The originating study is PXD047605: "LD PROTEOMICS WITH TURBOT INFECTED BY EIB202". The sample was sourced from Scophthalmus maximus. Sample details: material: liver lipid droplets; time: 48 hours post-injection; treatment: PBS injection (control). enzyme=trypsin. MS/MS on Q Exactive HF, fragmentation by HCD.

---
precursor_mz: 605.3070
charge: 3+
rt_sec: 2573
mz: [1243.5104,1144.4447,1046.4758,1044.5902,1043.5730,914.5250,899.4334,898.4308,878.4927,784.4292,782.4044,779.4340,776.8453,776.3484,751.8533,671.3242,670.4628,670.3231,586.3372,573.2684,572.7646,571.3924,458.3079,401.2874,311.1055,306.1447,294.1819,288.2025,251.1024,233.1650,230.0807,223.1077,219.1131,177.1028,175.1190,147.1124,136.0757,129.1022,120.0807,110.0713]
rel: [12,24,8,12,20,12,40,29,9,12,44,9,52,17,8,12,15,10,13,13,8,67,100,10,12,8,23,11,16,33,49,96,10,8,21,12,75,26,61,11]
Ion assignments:
y1: 175.1190
y2: 288.2025
y3: 401.2874
y4: 458.3079
y5: 571.3924
y6: 670.4628
y8: 914.5250
y9: 1043.5730
y10²⁺: 586.3372
y13²⁺: 782.4044
b2: 251.1024
b9: 1144.4447
b10: 1243.5104
a2: 223.1077
imm Y: 136.0757
Match: SYDNYKEDEVLGIIR [very high]
Mods: none | Monoisotopic mass: 1812.8894 Da | Mass error: +5.4 ppm | Matched intensity: 52% | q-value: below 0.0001 | Precursor neutral mass: 1812.899 Da | Order taken from the database: S1-Y2, D3-Y5, D8-E9